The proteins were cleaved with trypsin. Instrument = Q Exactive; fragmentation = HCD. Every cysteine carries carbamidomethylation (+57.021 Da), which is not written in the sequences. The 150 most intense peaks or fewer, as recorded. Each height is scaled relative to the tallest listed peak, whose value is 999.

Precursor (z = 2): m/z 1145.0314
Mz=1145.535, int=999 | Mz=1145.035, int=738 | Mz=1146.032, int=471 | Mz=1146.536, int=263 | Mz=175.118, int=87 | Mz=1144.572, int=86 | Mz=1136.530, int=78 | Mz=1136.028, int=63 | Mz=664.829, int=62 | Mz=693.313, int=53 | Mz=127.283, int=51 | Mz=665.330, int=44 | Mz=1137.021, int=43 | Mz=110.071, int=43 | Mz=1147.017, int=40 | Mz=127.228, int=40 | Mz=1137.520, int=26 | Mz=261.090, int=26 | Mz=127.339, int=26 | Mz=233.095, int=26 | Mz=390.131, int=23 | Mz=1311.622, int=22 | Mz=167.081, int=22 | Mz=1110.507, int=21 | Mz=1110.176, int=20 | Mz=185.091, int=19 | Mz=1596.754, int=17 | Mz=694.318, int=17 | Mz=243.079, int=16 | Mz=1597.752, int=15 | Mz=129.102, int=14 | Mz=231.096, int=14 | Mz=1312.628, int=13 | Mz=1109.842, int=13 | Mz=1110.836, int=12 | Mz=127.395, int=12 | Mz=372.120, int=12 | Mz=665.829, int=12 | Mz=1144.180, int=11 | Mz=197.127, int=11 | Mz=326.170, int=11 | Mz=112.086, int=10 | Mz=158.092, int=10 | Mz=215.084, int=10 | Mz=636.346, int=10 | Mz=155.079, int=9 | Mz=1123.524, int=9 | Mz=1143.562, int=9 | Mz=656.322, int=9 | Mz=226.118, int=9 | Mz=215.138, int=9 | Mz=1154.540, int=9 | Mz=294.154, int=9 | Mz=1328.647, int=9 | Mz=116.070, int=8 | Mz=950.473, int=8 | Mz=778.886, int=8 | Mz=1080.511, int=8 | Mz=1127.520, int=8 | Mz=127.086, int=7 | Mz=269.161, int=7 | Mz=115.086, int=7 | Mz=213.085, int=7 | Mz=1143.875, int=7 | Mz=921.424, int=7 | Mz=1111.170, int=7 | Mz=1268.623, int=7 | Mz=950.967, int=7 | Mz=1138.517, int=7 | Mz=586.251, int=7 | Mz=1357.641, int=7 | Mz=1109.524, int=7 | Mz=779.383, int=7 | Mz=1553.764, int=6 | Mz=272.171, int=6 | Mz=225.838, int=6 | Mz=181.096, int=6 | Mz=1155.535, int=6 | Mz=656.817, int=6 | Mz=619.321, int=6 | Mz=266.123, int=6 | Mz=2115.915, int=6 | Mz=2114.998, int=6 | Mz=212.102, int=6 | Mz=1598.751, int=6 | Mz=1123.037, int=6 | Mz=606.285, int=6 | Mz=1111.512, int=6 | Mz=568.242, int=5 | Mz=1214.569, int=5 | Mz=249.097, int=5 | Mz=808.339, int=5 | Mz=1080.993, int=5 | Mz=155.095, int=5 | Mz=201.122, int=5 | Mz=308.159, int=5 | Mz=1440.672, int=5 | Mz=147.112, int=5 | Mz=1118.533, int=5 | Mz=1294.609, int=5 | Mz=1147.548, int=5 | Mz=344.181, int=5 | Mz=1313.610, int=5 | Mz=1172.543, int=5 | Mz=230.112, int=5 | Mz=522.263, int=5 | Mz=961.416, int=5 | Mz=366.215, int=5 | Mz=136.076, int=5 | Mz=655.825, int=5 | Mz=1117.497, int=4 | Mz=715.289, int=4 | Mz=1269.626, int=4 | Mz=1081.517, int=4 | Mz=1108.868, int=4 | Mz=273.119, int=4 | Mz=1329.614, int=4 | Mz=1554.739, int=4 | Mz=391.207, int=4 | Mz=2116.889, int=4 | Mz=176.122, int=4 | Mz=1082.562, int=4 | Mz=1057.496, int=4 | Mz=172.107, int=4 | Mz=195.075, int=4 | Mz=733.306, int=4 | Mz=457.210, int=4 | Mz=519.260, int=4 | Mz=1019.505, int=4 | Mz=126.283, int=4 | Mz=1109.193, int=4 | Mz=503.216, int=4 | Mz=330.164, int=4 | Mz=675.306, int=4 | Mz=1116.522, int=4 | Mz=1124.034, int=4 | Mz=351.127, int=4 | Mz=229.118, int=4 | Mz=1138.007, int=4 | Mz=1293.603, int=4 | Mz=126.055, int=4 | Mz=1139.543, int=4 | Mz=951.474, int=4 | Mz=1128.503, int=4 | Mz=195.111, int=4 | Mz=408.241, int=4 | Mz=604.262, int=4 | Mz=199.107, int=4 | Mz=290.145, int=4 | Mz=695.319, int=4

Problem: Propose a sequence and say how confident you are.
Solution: EMEITEVEPPGRLDSSTQDR
Confidence: 99%

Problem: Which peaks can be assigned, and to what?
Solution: precursor^2+ iso1 1145.535, precursor^2+ 1145.035, precursor^2+ iso2 1146.032, precursor^2+ iso3 1146.536, y1 175.118, precursor-18^2+ iso1 1136.530, precursor-18^2+ 1136.028, y12^2+ 664.829, y6 693.313, y12^2+ iso1 665.330, b2 261.090, a2 233.095, b3 390.131, y12-17 1311.622, b14 1596.754, y6 iso1 694.318, b2-18 243.079, b14 iso1 1597.752, internal TE 231.096, y12-17 iso1 1312.628, b3-18 372.120, y12^2+ iso2 665.829, internal IT-18 197.127, internal VEP 326.170, imm(R-17) 112.086, y1-17 158.092, internal PPGRLD 636.346, internal PG 155.079, y12-17^2+ 656.322, internal IT 215.138, y12 1328.647, y17^2+ 950.473, y14^2+ 778.886, y19^2+ 1080.511, internal PG-28 127.086, internal TE-18 213.085, y8 921.424, y17^2+ iso1 950.967, b5-18 586.251, y14^2+ iso1 779.383, y12-17^2+ iso1 656.817, internal TQ-18 212.102, b14 iso2 1598.751, y5 606.285, y11-17 1214.569, y7 808.339, internal EV-28 201.122, internal VEP-18 308.159, y13-17 1440.672, internal EIT 344.181, internal TQ 230.112, b8 961.416, y12-18^2+ 655.825, b6-18 715.289, y2-17 273.119, y1 iso1 176.122, b6 733.306, b4 503.216, internal TEV 330.164, y6-18 675.306, internal EV 229.118, y17^2+ iso2 951.474, internal PP 195.111, b5 604.262, y2 290.145, y6 iso2 695.319